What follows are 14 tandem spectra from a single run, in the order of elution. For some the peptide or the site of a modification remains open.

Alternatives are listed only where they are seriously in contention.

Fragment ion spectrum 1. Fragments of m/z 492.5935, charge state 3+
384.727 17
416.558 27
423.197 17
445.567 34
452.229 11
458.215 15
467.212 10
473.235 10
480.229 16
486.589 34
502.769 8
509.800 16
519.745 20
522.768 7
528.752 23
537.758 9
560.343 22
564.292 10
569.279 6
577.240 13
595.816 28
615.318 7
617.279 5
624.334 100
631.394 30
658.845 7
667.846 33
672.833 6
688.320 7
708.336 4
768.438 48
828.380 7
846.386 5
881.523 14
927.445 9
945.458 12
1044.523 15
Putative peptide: [Formyl]-LSGGDHIHAGTVVGK
How sure: 0.80
Next best: LS[Formyl]GGDHIHAGTVVGK (confidence 0.05); other (confidence 0.15)
From protein: Ribulose bisphosphate carboxylase large chain (rbcL, O03042)
Measured neutral mass: 1474.759 Da
Peak labels (first sequence): 560.343 is y6+, 768.438 is y8+, 384.727 is y8++, 881.523 is y9+, 509.800 is y10++, 595.816 is y12++, 624.334 is y13++, 416.558 is y13+++, 667.846 is y14++, 445.567 is y14+++, 708.336 is b7+, 423.197 is b8++, 537.758 is b11++, 615.318 is y13-H2O++, 658.845 is y14-H2O++, 577.240 is b6-H2O+, 528.752 is b11-H2O++, 486.589 is p-H2O+++

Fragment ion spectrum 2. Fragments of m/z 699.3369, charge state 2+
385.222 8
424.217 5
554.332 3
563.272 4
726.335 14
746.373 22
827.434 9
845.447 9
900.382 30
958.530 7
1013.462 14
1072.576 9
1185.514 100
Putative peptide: LVGDIC[Propionamide]YEEASK
How sure: 0.40
Next best: other (confidence 0.60)
Measured neutral mass: 1396.659 Da
Peak labels: 563.272 is y5+, 726.335 is y6+, 900.382 is y7+, 1013.462 is y8+, 1185.514 is y10+

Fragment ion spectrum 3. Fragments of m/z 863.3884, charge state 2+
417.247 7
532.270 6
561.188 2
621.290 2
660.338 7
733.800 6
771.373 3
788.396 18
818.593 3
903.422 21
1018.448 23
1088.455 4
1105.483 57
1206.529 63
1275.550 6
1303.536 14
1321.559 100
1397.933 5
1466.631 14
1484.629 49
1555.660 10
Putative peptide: GLAYDTSDDQQDIT[Formyl]R
How sure: 0.85
Next best: other (confidence 0.15)
Measured neutral mass: 1724.762 Da
Peak labels: 417.247 is y3+, 532.270 is y4+, 660.338 is y5+, 788.396 is y6+, 903.422 is y7+, 1018.448 is y8+, 1105.483 is y9+, 1206.529 is y10+, 1321.559 is y11+, 1484.629 is y12+, 1555.660 is y13+, 621.290 is b6+, 771.373 is y6-NH3+, 1088.455 is y9-NH3+, 1303.536 is y11-H2O+, 733.800 is y12-H2O++

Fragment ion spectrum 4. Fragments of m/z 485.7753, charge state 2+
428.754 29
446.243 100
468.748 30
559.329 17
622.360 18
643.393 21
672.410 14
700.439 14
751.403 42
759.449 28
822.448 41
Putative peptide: NPSLLPW[Oxidation]K
How sure: 0.60
Next best: NPSLLP[Oxidation]WK (confidence 0.15); other (confidence 0.25)
Measured neutral mass: 969.536 Da
Peak labels (first sequence): 446.243 is y3+, 559.329 is y4+, 672.410 is y5+, 759.449 is y6+, 428.754 is y7++, 622.360 is b6+

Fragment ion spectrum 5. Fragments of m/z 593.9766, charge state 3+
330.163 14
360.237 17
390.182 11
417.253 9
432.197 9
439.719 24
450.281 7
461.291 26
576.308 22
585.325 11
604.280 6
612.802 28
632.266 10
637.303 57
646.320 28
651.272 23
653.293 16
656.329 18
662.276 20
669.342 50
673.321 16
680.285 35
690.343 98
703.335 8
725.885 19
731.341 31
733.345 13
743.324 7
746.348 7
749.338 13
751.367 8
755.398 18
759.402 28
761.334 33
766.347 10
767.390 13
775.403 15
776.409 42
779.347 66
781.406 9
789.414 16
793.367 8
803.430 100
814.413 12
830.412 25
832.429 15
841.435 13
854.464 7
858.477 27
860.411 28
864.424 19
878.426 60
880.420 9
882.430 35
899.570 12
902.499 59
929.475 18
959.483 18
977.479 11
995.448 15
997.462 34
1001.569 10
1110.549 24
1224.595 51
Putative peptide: KDSPLDVVVINDTGGVK with an aluminium ion in place of three protons (+23.958 Da) (unlocalised)
How sure: 0.40
Next best: other (confidence 0.60)
Measured neutral mass: 1778.908 Da
Peak labels: 576.308 is y6+, 690.343 is y7+, 803.430 is y8+, 902.499 is y9+, 1001.569 is y10+, 680.285 is b6+, 779.347 is b7+, 390.182 is b7++, 878.426 is b8+, 439.719 is b8++, 977.479 is b9+, 673.321 is y7-NH3+, 662.276 is b6-H2O+, 761.334 is b7-H2O+, 860.411 is b8-H2O+, 959.483 is b9-H2O+

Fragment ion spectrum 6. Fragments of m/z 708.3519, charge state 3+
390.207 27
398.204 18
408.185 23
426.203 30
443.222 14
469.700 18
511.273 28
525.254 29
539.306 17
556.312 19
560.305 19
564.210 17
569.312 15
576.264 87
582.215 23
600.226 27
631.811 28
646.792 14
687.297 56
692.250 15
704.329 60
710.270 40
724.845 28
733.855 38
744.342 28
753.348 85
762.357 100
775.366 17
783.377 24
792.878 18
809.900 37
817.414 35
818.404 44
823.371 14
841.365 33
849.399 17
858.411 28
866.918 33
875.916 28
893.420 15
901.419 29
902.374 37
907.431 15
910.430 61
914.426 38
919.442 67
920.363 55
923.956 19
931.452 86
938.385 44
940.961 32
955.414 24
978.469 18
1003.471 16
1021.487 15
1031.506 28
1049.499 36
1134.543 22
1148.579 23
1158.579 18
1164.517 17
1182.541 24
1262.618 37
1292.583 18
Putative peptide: AGISNLTGVQGAVNIQGEDQK and an aluminium ion in place of three protons (+23.958 Da), position not fixed by the fragments
How sure: 0.40
Next best: other (confidence 0.60)
Measured neutral mass: 2122.034 Da
Peak labels: 390.207 is y3+, 600.226 is y5+, 841.365 is y7+, 955.414 is y8+, 1182.541 is y11+, 733.855 is y14++, 443.222 is b5+, 556.312 is b6+, 582.215 is y5-H2O+, 710.270 is y6-H2O+, 823.371 is y7-H2O+, 938.385 is y8-NH3+, 469.700 is y8-NH3++, 1164.517 is y11-H2O+, 1292.583 is y12-H2O+, 646.792 is y12-H2O++, 724.845 is y14-H2O++, 775.366 is y15-H2O++, 426.203 is b5-NH3+

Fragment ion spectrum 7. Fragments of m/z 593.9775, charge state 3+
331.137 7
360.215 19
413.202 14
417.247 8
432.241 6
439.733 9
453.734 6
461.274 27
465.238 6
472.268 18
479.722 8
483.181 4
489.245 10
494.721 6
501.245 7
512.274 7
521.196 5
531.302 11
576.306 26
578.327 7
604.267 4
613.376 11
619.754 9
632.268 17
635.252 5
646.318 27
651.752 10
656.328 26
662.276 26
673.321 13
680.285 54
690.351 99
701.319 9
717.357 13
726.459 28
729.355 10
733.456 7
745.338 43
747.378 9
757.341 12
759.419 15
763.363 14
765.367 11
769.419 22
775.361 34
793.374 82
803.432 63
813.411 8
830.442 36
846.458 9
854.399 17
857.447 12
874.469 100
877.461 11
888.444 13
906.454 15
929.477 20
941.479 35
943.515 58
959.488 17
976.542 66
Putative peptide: KDSPLDIIAINDTGGVK and an aluminium ion in place of three protons (+23.958 Da), position not fixed by the fragments
How sure: 0.40
Next best: other (confidence 0.60)
Measured neutral mass: 1778.911 Da
Peak labels: 461.274 is y5+, 576.306 is y6+, 690.351 is y7+, 803.432 is y8+, 874.469 is y9+, 680.285 is b6+, 793.374 is b7+, 906.454 is b8+, 453.734 is b8++, 489.245 is b9++, 673.321 is y7-NH3+, 857.447 is y9-NH3+, 662.276 is b6-H2O+, 775.361 is b7-H2O+, 888.444 is b8-H2O+, 959.488 is b9-H2O+

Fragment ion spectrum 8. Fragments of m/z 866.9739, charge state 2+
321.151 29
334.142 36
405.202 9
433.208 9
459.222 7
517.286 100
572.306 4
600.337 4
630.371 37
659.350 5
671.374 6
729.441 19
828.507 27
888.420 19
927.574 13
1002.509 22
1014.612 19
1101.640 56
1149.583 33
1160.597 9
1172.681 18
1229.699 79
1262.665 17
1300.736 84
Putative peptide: FGEVAGASSVVVLPVC[Propionamide]K
How sure: 0.70
Next best: other (confidence 0.30)
Measured neutral mass: 1731.933 Da
Peak labels: 517.286 is y4+, 630.371 is y5+, 729.441 is y6+, 828.507 is y7+, 927.574 is y8+, 1014.612 is y9+, 1101.640 is y10+, 1172.681 is y11+, 1229.699 is y12+, 1300.736 is y13+, 334.142 is b3+, 433.208 is b4+

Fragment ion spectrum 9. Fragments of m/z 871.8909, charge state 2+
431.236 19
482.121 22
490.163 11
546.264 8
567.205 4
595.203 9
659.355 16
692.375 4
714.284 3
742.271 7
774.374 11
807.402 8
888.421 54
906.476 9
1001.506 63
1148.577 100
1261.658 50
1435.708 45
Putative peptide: M[Oxidation]C[Carbamidomethyl]C[Propionamide]LFINDLDAGAGR
How sure: 0.90
Measured neutral mass: 1741.767 Da
Peak labels: 431.236 is y5+, 546.264 is y6+, 659.355 is y7+, 774.374 is y8+, 888.421 is y9+, 1001.506 is y10+, 1148.577 is y11+, 1261.658 is y12+, 1435.708 is y13+, 482.121 is b3+, 595.203 is b4+, 742.271 is b5+, 714.284 is a5+

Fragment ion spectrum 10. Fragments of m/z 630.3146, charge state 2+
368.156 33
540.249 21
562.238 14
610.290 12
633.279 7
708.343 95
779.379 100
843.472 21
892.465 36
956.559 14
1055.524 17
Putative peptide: GFYIAPAFMDK
How sure: 0.99
Measured neutral mass: 1258.615 Da
Peak labels: 540.249 is y4+, 708.343 is y6+, 779.379 is y7+, 892.465 is y8+, 1055.524 is y9+, 368.156 is b3+, 562.238 is internal PAFMD

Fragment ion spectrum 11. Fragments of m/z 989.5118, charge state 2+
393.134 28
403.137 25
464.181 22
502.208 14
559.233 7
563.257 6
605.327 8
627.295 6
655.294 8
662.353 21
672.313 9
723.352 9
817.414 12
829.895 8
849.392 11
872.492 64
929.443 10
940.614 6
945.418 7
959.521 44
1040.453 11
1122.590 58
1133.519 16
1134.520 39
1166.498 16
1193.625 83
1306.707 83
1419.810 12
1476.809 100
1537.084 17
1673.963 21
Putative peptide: NC[Propionamide]NVGLLAYSPLGGGSLSGK
How sure: 0.70
Next best: other (confidence 0.30)
Measured neutral mass: 1977.009 Da
Peak labels: 605.327 is y7+, 662.353 is y8+, 872.492 is y10+, 959.521 is y11+, 1122.590 is y12+, 1193.625 is y13+, 1306.707 is y14+, 1419.810 is y15+, 1476.809 is y16+, 403.137 is b3+, 502.208 is b4+, 559.233 is b5+, 672.313 is b6+, 655.294 is b6-NH3+

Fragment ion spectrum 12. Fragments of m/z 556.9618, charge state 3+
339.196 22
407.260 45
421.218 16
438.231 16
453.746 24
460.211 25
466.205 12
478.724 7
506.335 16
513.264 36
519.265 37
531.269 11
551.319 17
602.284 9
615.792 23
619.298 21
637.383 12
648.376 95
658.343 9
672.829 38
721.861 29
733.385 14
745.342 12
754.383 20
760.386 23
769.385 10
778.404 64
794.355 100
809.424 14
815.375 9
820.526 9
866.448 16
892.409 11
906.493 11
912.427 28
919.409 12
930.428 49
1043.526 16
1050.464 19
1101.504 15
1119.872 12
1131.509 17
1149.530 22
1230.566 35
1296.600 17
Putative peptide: no reliable match
Measured neutral mass: 1667.864 Da

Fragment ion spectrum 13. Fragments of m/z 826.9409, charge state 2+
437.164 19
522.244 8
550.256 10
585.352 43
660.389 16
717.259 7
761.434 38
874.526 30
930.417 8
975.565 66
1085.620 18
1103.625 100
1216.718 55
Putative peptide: SGYELQTLTGW[Oxidation]LLR
How sure: 0.35
Next best: other (confidence 0.65)
Measured neutral mass: 1651.867 Da
Peak labels: 660.389 is y5+, 761.434 is y6+, 874.526 is y7+, 975.565 is y8+, 1103.625 is y9+, 1216.718 is y10+, 437.164 is b4+, 550.256 is b5+, 585.352 is y4-H2O+, 1085.620 is y9-H2O+

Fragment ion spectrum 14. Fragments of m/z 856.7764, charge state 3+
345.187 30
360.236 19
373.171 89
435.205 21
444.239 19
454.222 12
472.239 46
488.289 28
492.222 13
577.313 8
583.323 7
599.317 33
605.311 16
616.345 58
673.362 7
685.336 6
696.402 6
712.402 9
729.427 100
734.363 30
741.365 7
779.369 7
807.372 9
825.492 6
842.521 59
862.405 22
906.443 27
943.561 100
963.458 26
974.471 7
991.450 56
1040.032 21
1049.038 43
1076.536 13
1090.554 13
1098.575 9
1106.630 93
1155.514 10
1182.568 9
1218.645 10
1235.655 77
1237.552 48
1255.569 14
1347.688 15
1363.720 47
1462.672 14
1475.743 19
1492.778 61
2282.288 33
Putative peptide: VSGEVPW[Trp->Kynurenin]FGIEQEYTLLQQNVK
How sure: 0.85
Next best: other (confidence 0.15)
Measured neutral mass: 2567.307 Da
Peak labels: 488.289 is y4+, 616.345 is y5+, 729.427 is y6+, 842.521 is y7+, 943.561 is y8+, 1106.630 is y9+, 1235.655 is y10+, 1363.720 is y11+, 1492.778 is y12+, 1049.038 is y17++, 1098.575 is y18++, 373.171 is b4+, 472.239 is b5+, 906.443 is b8+, 963.458 is b9+, 1076.536 is b10+, 1462.672 is b13+, 599.317 is y5-NH3+, 712.402 is y6-NH3+, 825.492 is y7-NH3+, 1218.645 is y10-NH3+, 673.362 is y11-H2O++, 1475.743 is y12-NH3+, 1040.032 is y17-H2O++, 454.222 is b5-H2O+, 741.365 is b7-H2O+, 435.205 is internal PW[Trp->Kynurenin]F, 492.222 is internal PW[Trp->Kynurenin]FG, 605.311 is internal PW[Trp->Kynurenin]FGI

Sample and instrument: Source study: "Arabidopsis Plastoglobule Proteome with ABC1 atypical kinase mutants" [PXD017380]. The biological material was derived from Arabidopsis thaliana. Digest: trypsin. The measurements were made on Q Exactive.